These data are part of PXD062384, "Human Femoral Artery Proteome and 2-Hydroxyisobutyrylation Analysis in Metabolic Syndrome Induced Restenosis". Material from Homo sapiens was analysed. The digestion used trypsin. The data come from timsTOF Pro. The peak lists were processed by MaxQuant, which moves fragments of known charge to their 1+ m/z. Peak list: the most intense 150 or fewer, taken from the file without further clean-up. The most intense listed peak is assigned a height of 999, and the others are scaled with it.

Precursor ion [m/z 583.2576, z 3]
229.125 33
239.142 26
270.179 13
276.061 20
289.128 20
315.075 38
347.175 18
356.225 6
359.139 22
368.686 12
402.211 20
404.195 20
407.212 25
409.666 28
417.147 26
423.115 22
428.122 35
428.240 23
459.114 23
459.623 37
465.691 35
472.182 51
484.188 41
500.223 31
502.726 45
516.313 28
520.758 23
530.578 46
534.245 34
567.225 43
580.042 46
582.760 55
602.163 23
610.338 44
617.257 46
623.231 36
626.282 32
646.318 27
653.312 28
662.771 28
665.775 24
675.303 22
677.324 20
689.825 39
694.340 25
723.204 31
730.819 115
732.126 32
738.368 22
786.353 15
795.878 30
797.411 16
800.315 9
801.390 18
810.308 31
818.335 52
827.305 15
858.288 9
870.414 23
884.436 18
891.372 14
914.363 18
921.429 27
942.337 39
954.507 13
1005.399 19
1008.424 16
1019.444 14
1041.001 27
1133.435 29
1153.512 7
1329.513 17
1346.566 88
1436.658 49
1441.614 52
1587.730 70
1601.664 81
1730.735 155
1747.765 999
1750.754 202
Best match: C[Carbamidomethyl]KLNVEGEHC[Carbamidomethyl]DVC[Carbamidomethyl]K
Estimated probability: 99%
Modified residues: carbamidomethylation on C1, carbamidomethylation on C10 and carbamidomethylation on C13 | Elemental formula: C69H114N22O25S3 | Calculated mass: 1746.7488 Da | Error: +1.3 ppm | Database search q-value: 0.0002 | Organism: Homo sapiens | Measured neutral mass: 1746.751 Da | Residues the ladder does not order: N4-V5, E6-G7, C10-V12
Fragment matches: 818.335 = y6, 409.666 = y6++, 1133.435 = y9, 567.225 = y9++, 1346.566 = y11, 1587.730 = y13, 289.128 = b2, 402.211 = b3, 801.390 = b7, 534.245 = b9++, 1441.614 = b12, 1601.664 = b13, 800.315 = y6-H2O, 1329.513 = y11-NH3, 662.771 = b11-H2O++